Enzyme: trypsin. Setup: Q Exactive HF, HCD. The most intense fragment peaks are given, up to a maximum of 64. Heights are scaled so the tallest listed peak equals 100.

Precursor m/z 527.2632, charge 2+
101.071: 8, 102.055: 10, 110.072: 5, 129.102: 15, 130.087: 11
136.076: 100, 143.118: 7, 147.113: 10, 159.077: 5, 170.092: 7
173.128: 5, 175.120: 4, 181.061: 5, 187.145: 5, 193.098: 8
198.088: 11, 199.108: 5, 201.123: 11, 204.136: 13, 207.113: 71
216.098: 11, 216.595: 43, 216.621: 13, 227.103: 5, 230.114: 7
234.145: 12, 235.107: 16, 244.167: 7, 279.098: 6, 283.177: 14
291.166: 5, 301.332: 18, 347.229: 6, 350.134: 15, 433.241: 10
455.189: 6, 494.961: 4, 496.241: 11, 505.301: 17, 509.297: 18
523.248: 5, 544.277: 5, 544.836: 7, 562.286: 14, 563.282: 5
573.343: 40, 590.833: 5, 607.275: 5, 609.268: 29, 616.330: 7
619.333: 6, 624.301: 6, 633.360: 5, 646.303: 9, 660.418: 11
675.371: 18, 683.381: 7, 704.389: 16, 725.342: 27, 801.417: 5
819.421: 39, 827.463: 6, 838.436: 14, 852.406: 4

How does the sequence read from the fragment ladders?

The neutral mass is 1052.512 Da for the 2+ precursor at m/z 527.2632.

y ions read from the C-terminal end; the starting point is water plus a proton (19.018):
y1 147.113: +128.095 = K
y2 234.145: +87.032 = S
y3 347.229: +113.084 = L/I
y5 505.301: +158.072 = a gap that may be A + S, or G + T (this step gives no order)
y6 633.360: +128.059 = Q
y7 704.389: +71.029 = A
y8 819.421: +115.032 = D
Between the last y ion and the whole peptide (MH+): 234.10 = a gap that may be A + Y, or F + S, or H + P (this step gives no order)

Reading the b ions from the N-terminus, with a proton (1.007) as the start:
b2 235.107: +234.100 = a gap that may be A + Y, or F + S, or H + P (this step gives no order)
b3 350.134: +115.027 = D

Sequence with mass gaps: [gap 234.100]DAQ[gap 158.072]LSK. Any L could be I.

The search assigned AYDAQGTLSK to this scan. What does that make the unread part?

234.100: AY, 234.100 by calculation
158.072: GT, 158.069 by calculation
Its calculated mass is 1052.514 Da, and the precursor gives 1052.512.

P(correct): 99%
Fragment matches: imm(Q) (101.07), y1-H2O (129.10), y1-NH3 (130.09), imm(Y) (136.08), y1 (147.11), a2 (207.11), y2 (234.15), b2 (235.11), y3 (347.23), b3 (350.13), y5 (505.30), y6-NH3 (616.33), y6 (633.36), y7 (704.39), y8-H2O (801.42), y8 (819.42)